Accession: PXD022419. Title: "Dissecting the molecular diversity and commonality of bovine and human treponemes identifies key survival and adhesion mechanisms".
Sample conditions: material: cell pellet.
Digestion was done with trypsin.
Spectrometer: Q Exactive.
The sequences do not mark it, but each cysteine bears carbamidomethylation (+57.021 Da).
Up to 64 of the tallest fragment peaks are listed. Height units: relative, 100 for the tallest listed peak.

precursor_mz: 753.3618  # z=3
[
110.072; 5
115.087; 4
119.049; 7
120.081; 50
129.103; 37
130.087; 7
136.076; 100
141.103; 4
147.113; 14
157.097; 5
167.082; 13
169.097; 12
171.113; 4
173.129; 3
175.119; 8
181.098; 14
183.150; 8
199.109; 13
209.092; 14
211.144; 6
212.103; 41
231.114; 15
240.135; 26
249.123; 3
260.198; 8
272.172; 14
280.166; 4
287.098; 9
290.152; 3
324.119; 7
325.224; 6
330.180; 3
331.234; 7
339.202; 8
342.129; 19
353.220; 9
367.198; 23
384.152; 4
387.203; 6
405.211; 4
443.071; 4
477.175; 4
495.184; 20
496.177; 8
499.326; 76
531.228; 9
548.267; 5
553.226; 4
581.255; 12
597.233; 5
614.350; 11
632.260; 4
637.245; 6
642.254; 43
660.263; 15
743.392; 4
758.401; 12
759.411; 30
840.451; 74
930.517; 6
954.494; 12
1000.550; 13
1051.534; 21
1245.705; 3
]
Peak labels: 147.113 = y1; 260.198 = y2; 331.234 = y3; 499.326 = y5; 614.350 = y6; 743.392 = y7; 840.451 = y8; 954.494 = y9; 1051.534 = y10; 342.129 = b3; 660.263 = b6; 129.103 = y1-H2O; 130.087 = y1-NH3; 209.092 = b2-H2O; 324.119 = b3-H2O; 495.184 = b5-H2O; 496.177 = b5-NH3; 642.254 = b6-H2O; 199.109 = a2; 141.103 = int. PA-CO; 169.097 = int. PA; 212.103 = int. PN; 240.135 = int. PAA; 287.098 = int. DGN; 353.220 = int. PAAL; 384.152 = int. PDGN; 553.226 = int. PNPED; 581.255 = int. PEDPAA; 120.081 = immonium F; 136.076 = immonium Y
Possible peptides:
1. EPDGNFPTVSYPNPEDPAALK - almost certain
Formula: C101H148N24O35
Monoisotopic mass: 2257.0539 Da
Intensity explained: 72%
Backbone bonds with an ion: 11 of 20
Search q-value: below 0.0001
Source protein: Phospho-sugar mutase (pgcA, A0A0B7H150)
Measured neutral mass: 2257.064 Da